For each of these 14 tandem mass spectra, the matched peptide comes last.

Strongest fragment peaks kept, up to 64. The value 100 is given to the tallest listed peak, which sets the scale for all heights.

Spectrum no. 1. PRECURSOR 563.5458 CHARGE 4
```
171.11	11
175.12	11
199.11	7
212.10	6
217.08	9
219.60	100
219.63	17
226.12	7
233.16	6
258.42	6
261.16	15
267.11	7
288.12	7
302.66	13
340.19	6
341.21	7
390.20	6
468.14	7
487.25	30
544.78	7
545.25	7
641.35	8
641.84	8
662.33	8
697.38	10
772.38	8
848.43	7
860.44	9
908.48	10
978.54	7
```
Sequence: IKTDAENPTTGSKPNPLPENK 90%
Elemental formula: C96H159N27O35; Calculated monoisotopic mass: 2250.1492 Da; Protein's organism: Plasmodium falciparum; Precursor neutral mass: 2250.154 Da; Residues the ladder does not order: I1-N7, P8-T9, T10-K13, P14-N15, P16-L17, N20-K21
Peak identities: 487.25 (y4), 261.16 (y2), 908.48 (y8), 697.38 (y6), 641.35 (y12++), 772.38 (b7), 288.12 (internal TDA), 340.19 (y6-H2O++), 390.20 (y3)

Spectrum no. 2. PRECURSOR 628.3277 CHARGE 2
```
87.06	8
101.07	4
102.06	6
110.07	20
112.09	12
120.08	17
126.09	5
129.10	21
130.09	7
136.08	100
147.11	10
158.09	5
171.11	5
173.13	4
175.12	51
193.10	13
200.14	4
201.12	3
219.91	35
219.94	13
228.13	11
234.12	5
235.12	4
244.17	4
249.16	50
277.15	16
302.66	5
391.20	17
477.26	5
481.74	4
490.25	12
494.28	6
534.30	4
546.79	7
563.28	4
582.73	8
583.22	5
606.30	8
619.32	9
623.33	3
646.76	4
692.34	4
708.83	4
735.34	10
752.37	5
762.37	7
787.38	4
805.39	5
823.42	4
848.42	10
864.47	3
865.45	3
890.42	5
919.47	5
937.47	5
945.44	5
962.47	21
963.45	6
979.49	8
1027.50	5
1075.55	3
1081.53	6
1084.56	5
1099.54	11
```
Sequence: YLNLEEYRR 99%
Elemental formula: C56H86N16O17; Calculated monoisotopic mass: 1254.6357 Da; Precursor neutral mass: 1254.641 Da; Residues the ladder does not order: Y7-R8
Peak identities: 136.08 (Imm-Y), 175.12 (y1), 249.16 (a2), 962.47 (y7-NH3), 391.20 (b3), 277.15 (b2), 490.25 (y7++), 112.09 (Imm-R-NH3), 228.13 (internal LN), 735.34 (y5-NH3), 848.42 (y6-NH3), 619.32 (p-H2O++), 979.49 (y7), 606.30 (y4-NH3), 87.06 (Imm-N), 546.79 (y8++), 762.37 (b6), 494.28 (y3), 1081.53 (b8), 102.06 (Imm-E), 752.37 (y5), 477.26 (y3-NH3), 158.09 (y1-NH3), 481.74 (y7-NH3++), 200.14 (internal LN-CO), 1075.55 (y8-NH3), 865.45 (y6), 623.33 (y4)

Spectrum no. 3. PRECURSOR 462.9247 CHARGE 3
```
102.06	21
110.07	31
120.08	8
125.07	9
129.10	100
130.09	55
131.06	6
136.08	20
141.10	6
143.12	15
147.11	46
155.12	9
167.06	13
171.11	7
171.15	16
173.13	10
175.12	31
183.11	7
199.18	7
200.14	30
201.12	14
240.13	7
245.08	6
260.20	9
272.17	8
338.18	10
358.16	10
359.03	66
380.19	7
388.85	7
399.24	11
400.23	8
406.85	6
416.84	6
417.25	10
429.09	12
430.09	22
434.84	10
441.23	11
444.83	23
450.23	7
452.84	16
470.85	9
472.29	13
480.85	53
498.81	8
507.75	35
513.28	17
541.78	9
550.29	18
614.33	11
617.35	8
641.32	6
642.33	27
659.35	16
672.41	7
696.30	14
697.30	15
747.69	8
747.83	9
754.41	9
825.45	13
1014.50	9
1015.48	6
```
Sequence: RLENEKEDIIK 99%
Elemental formula: C59H103N17O21; Calculated monoisotopic mass: 1385.7514 Da; Protein's organism: Plasmodium falciparum; Precursor neutral mass: 1385.752 Da; Residues the ladder does not order: R1-E3
Peak identities: 129.10 (y1-H2O), 130.09 (y1-NH3), 147.11 (y1), 507.75 (b8++), 642.33 (b5), 102.06 (Imm-E), 550.29 (y9-H2O++), 513.28 (b4), 399.24 (b3), 441.23 (b7-H2O++), 614.33 (a5), 358.16 (internal EDI), 260.20 (y2), 617.35 (y5), 450.23 (b7++)

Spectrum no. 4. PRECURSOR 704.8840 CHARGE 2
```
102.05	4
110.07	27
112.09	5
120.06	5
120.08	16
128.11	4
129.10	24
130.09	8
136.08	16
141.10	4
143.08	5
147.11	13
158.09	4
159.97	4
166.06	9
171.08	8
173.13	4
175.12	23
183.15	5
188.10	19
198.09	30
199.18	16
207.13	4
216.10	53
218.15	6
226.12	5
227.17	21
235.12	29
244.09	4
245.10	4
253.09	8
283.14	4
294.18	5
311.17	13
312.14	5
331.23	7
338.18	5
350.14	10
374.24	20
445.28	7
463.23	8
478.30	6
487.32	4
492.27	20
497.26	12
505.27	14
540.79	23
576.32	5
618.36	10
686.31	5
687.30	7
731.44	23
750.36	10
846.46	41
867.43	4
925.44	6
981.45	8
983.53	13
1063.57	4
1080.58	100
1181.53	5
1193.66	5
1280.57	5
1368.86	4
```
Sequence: NTIPHDLISAATR 99%
Elemental formula: C60H101N19O20; Calculated monoisotopic mass: 1407.7470 Da; Protein's organism: Plasmodium falciparum; Precursor neutral mass: 1407.753 Da; Residues the ladder does not order: N1-T2, S9-T12
Peak identities: 1080.58 (y10), 216.10 (b2), 846.46 (y8), 198.09 (b2-H2O), 235.12 (internal PH), 110.07 (Imm-H), 731.44 (y7), 540.79 (y10++), 175.12 (y1), 227.17 (internal LI), 492.27 (y9++), 188.10 (a2), 199.18 (internal LI-CO), 505.27 (y5), 311.17 (b3-H2O), 983.53 (y9), 618.36 (y6), 350.14 (internal PHD), 463.23 (internal IPHD), 253.09 (internal HD), 1193.66 (y11), 143.08 (internal AA), 112.09 (Imm-R-NH3), 158.09 (y1-NH3), 207.13 (internal PH-CO)

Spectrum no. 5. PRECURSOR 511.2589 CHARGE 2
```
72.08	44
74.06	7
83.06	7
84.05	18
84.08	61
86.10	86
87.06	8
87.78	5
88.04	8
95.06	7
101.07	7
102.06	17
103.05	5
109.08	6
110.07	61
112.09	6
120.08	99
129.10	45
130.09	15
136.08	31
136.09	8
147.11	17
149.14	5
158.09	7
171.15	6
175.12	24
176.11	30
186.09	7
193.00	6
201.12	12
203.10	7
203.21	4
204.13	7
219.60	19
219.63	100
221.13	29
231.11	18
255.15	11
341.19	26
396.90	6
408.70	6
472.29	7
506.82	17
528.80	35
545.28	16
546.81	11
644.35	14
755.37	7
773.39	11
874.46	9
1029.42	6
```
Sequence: FTEVGFHGK 99%
Elemental formula: C48H68N12O13; Calculated monoisotopic mass: 1020.5029 Da; Protein's organism: Plasmodium falciparum; Precursor neutral mass: 1020.503 Da; Residues the ladder does not order: F1-T2, G5-F6
Peak identities: 120.08 (Imm-F), 110.07 (Imm-H), 84.08 (Imm-K-NH3), 129.10 (y1-H2O), 72.08 (Imm-V), 221.13 (a2), 341.19 (y3), 84.05 (Imm-E-H2O), 231.11 (b2-H2O), 147.11 (y1), 102.06 (Imm-E), 545.28 (y5), 130.09 (y1-NH3), 644.35 (y6), 773.39 (y7), 74.06 (Imm-T), 204.13 (y2)

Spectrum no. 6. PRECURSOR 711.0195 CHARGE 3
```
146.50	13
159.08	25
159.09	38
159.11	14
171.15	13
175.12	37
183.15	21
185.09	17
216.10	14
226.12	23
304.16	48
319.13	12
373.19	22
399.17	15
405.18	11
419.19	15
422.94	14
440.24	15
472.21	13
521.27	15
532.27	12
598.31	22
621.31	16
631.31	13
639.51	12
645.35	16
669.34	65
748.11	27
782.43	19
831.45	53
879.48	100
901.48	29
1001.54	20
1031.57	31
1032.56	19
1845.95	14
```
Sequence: FPQFTPSMTTNPLATQHGR 90%
Elemental formula: C94H143N27O28S; Calculated monoisotopic mass: 2130.0317 Da; Protein's organism: Plasmodium falciparum; Precursor neutral mass: 2130.037 Da; Residues the ladder does not order: F1-Q3, F4-T5, P6-N11, T15-G18
Peak identities: 879.48 (y8), 669.34 (y6), 175.12 (y1), 373.19 (b3), 598.31 (y5), 782.43 (y7), 621.31 (b5), 440.24 (y8++)

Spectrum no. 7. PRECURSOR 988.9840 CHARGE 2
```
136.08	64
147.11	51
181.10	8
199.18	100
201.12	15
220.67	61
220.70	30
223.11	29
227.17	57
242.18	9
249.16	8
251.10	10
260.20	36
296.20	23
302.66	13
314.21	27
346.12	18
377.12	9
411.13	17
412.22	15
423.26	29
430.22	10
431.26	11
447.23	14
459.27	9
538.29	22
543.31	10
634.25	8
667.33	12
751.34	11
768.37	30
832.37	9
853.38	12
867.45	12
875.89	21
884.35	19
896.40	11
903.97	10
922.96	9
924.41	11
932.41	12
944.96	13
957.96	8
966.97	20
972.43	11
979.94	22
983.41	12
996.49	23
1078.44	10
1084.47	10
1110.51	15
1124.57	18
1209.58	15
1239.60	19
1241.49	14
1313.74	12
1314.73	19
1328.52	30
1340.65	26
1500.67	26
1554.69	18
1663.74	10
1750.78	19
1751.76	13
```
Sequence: LISYC(cam)TDKEVTEDYIK 99%
Elemental formula: C87H137N19O31S; Calculated monoisotopic mass: 1975.9449 Da; Protein's organism: Plasmodium falciparum; Precursor neutral mass: 1975.953 Da; Residues the ladder does not order: none
Peak identities: 199.18 (a2), 136.08 (Imm-Y), 227.17 (b2), 147.11 (y1), 260.20 (y2), 768.37 (y6), 223.11 (internal SY-CO), 423.26 (y3), 314.21 (b3), 1500.67 (y12), 1340.65 (y11), 996.49 (y8), 296.20 (b3-H2O), 538.29 (y4), 875.89 (y14++), 1239.60 (y10), 1750.78 (y14), 1554.69 (b13), 346.12 (internal TED), 1124.57 (y9), 411.13 (internal SYC(cam)), 1110.51 (b9), 201.12 (internal IS), 1209.58 (b10), 867.45 (y7), 853.38 (b7), 667.33 (y5), 751.34 (y6-NH3), 1663.74 (y13), 251.10 (internal SY), 242.18 (y2-H2O), 459.27 (b4-H2O), 832.37 (y13++)

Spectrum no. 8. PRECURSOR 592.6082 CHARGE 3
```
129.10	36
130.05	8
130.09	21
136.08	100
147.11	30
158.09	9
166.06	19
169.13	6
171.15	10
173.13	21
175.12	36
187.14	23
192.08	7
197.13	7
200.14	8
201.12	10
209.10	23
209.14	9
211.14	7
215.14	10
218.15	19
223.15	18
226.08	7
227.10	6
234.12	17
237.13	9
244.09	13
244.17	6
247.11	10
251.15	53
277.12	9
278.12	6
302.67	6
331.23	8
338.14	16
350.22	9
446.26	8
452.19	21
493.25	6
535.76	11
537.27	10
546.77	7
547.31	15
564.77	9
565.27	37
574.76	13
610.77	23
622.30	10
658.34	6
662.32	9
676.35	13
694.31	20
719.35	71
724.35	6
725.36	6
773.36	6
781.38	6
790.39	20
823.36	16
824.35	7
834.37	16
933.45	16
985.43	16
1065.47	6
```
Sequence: AHENLEEYNETDLAK 99%
Elemental formula: C75H114N20O30; Calculated monoisotopic mass: 1774.8010 Da; Protein's organism: Plasmodium falciparum; Precursor neutral mass: 1774.803 Da; Residues the ladder does not order: A1-H2
Peak identities: 136.08 (Imm-Y), 565.27 (b5), 129.10 (y1-H2O), 147.11 (y1), 209.10 (b2), 452.19 (b4), 130.09 (y1-NH3), 694.31 (b6), 790.39 (y7), 218.15 (y2), 338.14 (b3), 823.36 (b7), 547.31 (y5), 676.35 (y6), 201.12 (y2-NH3), 537.27 (a5), 331.23 (y3), 446.26 (y4), 200.14 (y2-H2O), 773.36 (y7-NH3), 1065.47 (y9-NH3), 658.34 (y6-H2O)

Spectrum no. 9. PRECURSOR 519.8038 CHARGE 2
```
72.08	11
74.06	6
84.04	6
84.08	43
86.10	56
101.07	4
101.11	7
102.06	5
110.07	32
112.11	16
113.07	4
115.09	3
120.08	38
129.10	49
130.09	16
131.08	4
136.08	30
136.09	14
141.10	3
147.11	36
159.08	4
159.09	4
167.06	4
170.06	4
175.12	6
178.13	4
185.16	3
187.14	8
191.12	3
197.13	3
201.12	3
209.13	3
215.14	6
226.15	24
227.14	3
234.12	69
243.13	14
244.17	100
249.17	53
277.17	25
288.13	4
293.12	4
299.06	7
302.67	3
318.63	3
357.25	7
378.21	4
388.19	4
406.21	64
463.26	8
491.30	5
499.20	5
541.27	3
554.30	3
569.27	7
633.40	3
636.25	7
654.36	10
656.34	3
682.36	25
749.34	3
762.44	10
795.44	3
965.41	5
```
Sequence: KYNYLLPK 98%
Elemental formula: C51H79N11O12; Calculated monoisotopic mass: 1037.5910 Da; Protein's organism: Plasmodium falciparum; Precursor neutral mass: 1037.593 Da; Residues the ladder does not order: K1-N3
Peak identities: 244.17 (y2), 406.21 (b3), 86.10 (Imm-L/I), 129.10 (y1-H2O), 84.08 (Imm-K-NH3), 147.11 (y1), 136.08 (Imm-Y), 682.36 (b5), 226.15 (y2-H2O), 130.09 (y1-NH3), 654.36 (a5), 357.25 (y3), 569.27 (b4), 101.11 (a1), 378.21 (a3), 633.40 (y5), 227.14 (y2-NH3), 795.44 (b6)

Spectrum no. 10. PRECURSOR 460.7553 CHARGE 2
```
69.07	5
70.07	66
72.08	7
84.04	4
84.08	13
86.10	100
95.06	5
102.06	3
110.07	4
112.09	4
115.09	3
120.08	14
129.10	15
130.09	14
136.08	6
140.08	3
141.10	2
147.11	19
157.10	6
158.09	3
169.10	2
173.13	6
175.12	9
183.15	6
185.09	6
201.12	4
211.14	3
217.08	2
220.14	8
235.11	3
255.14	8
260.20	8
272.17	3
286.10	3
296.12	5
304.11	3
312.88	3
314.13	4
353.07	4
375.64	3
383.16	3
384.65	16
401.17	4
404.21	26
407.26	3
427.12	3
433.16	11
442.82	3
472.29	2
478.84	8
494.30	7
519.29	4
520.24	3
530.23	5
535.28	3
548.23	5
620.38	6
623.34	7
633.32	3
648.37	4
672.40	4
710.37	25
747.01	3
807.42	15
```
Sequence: IPSESFLK 90%
Elemental formula: C43H69N9O13; Calculated monoisotopic mass: 919.5015 Da; Protein's organism: Plasmodium falciparum; Precursor neutral mass: 919.496 Da; Residues the ladder does not order: none
Peak identities: 86.10 (Imm-L/I), 70.07 (Imm-P), 404.21 (y7++), 710.37 (y6), 147.11 (y1), 129.10 (y1-H2O), 807.42 (y7), 120.08 (Imm-F), 130.09 (y1-NH3), 84.08 (Imm-K-NH3), 260.20 (y2), 494.30 (y4), 623.34 (y5), 183.15 (a2), 185.09 (internal PS), 157.10 (internal PS-CO), 296.12 (internal PSE-H2O), 548.23 (internal PSESF), 314.13 (internal PSE), 84.04 (Imm-E-H2O), 401.17 (internal PSES), 211.14 (b2), 102.06 (Imm-E), 304.11 (internal SES), 286.10 (internal SES-H2O), 235.11 (internal SF), 407.26 (y3), 217.08 (internal SE)

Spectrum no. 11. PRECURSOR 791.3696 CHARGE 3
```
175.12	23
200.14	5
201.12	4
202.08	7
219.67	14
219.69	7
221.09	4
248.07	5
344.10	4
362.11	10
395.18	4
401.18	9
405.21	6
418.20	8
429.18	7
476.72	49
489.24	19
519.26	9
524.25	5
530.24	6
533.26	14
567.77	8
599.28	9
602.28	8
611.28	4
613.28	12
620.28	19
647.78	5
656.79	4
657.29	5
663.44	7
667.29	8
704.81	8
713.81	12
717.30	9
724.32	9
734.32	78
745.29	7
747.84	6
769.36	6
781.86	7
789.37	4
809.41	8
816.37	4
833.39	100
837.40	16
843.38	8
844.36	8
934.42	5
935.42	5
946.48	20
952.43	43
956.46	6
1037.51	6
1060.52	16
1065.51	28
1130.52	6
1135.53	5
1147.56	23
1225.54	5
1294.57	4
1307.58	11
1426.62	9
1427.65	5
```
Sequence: YGAHTHGIDIC(cam)SNIVNMANER 99%
Elemental formula: C98H154N32O33S2; Calculated monoisotopic mass: 2371.0797 Da; Protein's organism: Plasmodium falciparum; Precursor neutral mass: 2371.087 Da; Residues the ladder does not order: Y1-G2, A3-H4, N19-E20
Peak identities: 833.39 (y7), 734.32 (y6), 476.72 (b9++), 952.43 (b9), 1065.51 (b10), 1147.56 (y10), 175.12 (y1), 946.48 (y8), 489.24 (y4), 620.28 (y5), 837.40 (b8), 1060.52 (y9), 533.26 (b10++), 713.81 (b13++), 613.28 (b11++), 1307.58 (y11), 362.11 (internal C(cam)SN), 1426.62 (b13), 724.32 (b7), 717.30 (y6-NH3), 418.20 (y3), 667.29 (b6), 704.81 (b13-H2O++), 202.08 (internal SN), 429.18 (b4), 1130.52 (y10-NH3), 1037.51 (a10), 530.24 (b5), 647.78 (b12-H2O++), 248.07 (internal C(cam)S), 657.29 (b12++ iso1), 1225.54 (b11), 935.42 (b9-H2O iso1), 934.42 (b9-H2O), 656.79 (b12++), 221.09 (b2), 344.10 (internal C(cam)SN-H2O), 816.37 (y7-NH3), 1294.57 (b12-H2O)

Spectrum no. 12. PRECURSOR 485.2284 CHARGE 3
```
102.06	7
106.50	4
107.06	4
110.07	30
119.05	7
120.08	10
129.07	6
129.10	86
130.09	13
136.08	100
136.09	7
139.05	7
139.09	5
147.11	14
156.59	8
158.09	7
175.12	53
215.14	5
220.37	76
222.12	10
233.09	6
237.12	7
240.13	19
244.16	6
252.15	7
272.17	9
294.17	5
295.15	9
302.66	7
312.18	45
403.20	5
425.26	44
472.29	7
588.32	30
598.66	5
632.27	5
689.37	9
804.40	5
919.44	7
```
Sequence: EKYNDDTYIHR 99%
Elemental formula: C63H92N18O22; Calculated monoisotopic mass: 1452.6634 Da; Protein's organism: Plasmodium falciparum; Precursor neutral mass: 1452.663 Da; Residues the ladder does not order: E1-D5
Peak identities: 136.08 (Imm-Y), 175.12 (y1), 312.18 (y2), 425.26 (y3), 110.07 (Imm-H), 588.32 (y4), 240.13 (b2-H2O), 689.37 (y5), 295.15 (y2-NH3), 156.59 (y2++), 102.06 (a1), 158.09 (y1-NH3), 403.20 (b3-H2O), 804.40 (y6), 632.27 (b5-H2O), 294.17 (y2-H2O)

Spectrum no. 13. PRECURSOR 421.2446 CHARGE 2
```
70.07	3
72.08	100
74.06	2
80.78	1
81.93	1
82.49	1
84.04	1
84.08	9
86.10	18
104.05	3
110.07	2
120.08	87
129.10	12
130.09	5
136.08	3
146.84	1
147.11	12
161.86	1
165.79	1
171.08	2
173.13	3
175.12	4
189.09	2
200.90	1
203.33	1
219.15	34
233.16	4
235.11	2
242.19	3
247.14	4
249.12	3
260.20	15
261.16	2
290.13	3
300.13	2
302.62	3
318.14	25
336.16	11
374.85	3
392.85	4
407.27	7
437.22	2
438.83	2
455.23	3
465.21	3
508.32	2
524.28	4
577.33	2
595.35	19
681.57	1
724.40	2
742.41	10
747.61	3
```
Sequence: VFSTFLK 99%
Elemental formula: C42H64N8O10; Calculated monoisotopic mass: 840.4745 Da; Protein's organism: Plasmodium falciparum; Precursor neutral mass: 840.475 Da; Residues the ladder does not order: none
Peak identities: 72.08 (Imm-V), 120.08 (Imm-F), 219.15 (a2), 318.14 (internal FST-H2O), 595.35 (y5), 86.10 (Imm-L/I), 260.20 (y2), 147.11 (y1), 129.10 (y1-H2O), 336.16 (internal FST), 742.41 (y6), 84.08 (Imm-K-NH3), 407.27 (y3), 130.09 (y1-NH3), 247.14 (b2), 233.16 (internal FL-CO), 242.19 (y2-H2O), 249.12 (internal TF), 508.32 (y4), 74.06 (Imm-T), 235.11 (internal FS), 261.16 (internal FL), 189.09 (internal ST), 577.33 (y5-H2O), 724.40 (y6-H2O), 171.08 (internal ST-H2O)

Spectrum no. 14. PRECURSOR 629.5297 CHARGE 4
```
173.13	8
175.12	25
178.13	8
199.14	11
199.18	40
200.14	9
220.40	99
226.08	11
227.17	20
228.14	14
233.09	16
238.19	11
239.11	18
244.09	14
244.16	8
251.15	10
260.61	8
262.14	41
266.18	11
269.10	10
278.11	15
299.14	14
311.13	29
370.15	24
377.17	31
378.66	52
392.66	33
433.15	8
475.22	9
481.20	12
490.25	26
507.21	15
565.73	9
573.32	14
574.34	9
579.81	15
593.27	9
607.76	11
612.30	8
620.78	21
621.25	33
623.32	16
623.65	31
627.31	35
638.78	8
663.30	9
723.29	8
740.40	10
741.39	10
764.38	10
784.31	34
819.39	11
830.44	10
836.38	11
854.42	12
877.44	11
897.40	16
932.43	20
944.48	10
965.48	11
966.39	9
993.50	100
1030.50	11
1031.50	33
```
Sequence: THMHNYIYNEDDQNIHIDDK 99%
Elemental formula: C107H155N31O38S; Calculated monoisotopic mass: 2514.0870 Da; Protein's organism: Plasmodium falciparum; Precursor neutral mass: 2514.090 Da; Residues the ladder does not order: T1-H2, Y8-Q13, D19-K20
Peak identities: 262.14 (y2), 627.31 (y5), 784.31 (b6), 392.66 (b6++), 621.25 (b5), 377.17 (y3), 311.13 (b5++), 490.25 (y4), 370.15 (b3), 239.11 (b2), 897.40 (b7), 507.21 (b4), 854.42 (y7), 481.20 (internal HIDD), 965.48 (y8-NH3), 740.40 (y6)

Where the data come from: The sample derives from Plasmodium falciparum 3D7. Sample conditions: material: asexual blood-stage parasites (saponin-isolated); genotype: PfCullin-2-cDDHA knock-in (HA-tagged); treatment: bait PfCullin-2-HA; extract: anti-HA immunoprecipitate. Enzyme used for proteolysis: trypsin. Fragmentation: HCD; instrument: Q Exactive HF.